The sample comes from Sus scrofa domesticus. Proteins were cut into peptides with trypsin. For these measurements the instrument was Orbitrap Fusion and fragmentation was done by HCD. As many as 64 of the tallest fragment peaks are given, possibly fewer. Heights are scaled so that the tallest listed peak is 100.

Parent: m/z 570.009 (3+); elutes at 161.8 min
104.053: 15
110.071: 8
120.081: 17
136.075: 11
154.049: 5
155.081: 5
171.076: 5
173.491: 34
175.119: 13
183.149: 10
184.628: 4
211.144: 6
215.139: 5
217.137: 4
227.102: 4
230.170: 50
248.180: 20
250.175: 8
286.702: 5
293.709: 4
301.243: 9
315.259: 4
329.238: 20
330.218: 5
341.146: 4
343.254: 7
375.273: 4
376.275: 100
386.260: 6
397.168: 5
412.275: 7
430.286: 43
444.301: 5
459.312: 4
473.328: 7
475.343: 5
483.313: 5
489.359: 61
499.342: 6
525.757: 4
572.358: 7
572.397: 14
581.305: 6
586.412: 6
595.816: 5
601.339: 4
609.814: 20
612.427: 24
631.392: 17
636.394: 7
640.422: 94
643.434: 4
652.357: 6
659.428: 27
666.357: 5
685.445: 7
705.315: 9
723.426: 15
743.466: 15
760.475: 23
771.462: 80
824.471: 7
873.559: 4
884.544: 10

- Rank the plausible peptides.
  - (+229.16)-VTPIMITSM(+15.99)LK(+229.16) (confidence 0.99)

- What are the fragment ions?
  376.28 [y1], 640.42 [b4], 771.46 [b5], 489.36 [y2], 230.17 [tag ion], 430.29 [b2], 659.43 [y4-64], 612.43 [a4], 760.48 [y5-64], 329.24 [b1], 104.05 [imm M], 743.47 [a5], 723.43 [y4], 572.40 [y3-64], 884.54 [b6], 183.15 [int PI-28], 301.24 [a1], 824.47 [y5], 636.39 [y3], 412.28 [b2-18], 211.14 [int PI], 499.34 [a3], 215.14 [int IT], 873.56 [y6-64]

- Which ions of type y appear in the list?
  y1, y2, y3, y4 and y5.